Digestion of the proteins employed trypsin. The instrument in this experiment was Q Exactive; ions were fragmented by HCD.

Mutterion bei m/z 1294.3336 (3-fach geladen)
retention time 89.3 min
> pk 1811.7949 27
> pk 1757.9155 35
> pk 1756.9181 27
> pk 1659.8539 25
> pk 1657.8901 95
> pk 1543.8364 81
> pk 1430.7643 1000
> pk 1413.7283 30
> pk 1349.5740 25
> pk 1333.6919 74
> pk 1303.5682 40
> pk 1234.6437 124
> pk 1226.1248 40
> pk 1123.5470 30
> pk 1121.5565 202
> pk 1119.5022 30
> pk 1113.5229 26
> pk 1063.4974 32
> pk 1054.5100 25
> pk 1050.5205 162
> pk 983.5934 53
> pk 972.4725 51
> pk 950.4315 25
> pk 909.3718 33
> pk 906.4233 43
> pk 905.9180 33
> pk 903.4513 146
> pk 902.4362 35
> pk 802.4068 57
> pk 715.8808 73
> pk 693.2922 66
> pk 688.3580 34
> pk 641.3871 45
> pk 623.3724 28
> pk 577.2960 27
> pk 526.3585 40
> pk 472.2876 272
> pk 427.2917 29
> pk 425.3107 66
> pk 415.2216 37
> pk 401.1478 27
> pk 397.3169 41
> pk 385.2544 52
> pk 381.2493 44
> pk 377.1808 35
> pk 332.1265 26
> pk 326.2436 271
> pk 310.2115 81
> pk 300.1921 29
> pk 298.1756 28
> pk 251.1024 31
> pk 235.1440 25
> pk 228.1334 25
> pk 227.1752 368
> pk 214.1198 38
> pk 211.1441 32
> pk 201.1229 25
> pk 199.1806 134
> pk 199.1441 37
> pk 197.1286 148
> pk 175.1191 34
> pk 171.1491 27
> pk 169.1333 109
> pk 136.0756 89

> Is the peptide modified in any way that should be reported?
No modification to report.

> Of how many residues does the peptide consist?
35 residues.

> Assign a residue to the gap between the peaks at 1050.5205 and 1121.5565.
Here the gap is 71.0360, a match for alanine (A) with its residue mass of 71.0371.

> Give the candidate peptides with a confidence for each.
LLVVTDPNTDHQPIMEASYVNIPVIAFTNTDSPLR
ID confidence: 0.99

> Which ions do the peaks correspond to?
136.0756 is Imm-Y, 169.1333 is internal PV-28, 171.1491 is internal VV-28, 175.1191 is y1, 197.1286 is internal PV, 199.1441 is internal VV, 199.1806 is a2, 201.1229 is internal VT, 211.1441 is internal PI, 214.1198 is internal VN, 227.1752 is b2, 228.1334 is y4-17^2, 251.1024 is internal SY, 298.1756 is internal SPL, 300.1921 is internal VVT, 310.2115 is internal IPV, 326.2436 is b3, 332.1265 is internal MEA, 377.1808 is internal YVN, 381.2493 is internal PVIA, 385.2544 is y3, 397.3169 is a4, 415.2216 is internal VVTD, 425.3107 is b4, 472.2876 is y4, 526.3585 is b5, 623.3724 is b6-18, 641.3871 is b6, 688.3580 is y6, 693.2922 is internal PNTDHQ, 802.4068 is y7, 903.4513 is y8, 972.4725 is b18-18^2, 1050.5205 is y9, 1054.5100 is b19-17^2, 1121.5565 is y10, 1226.1248 is b22^2, 1234.6437 is y11, 1430.7643 is y13, 1657.8901 is y15

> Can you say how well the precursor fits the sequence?
From the calculated m/z, 1294.3312, an error of +1.9 ppm follows.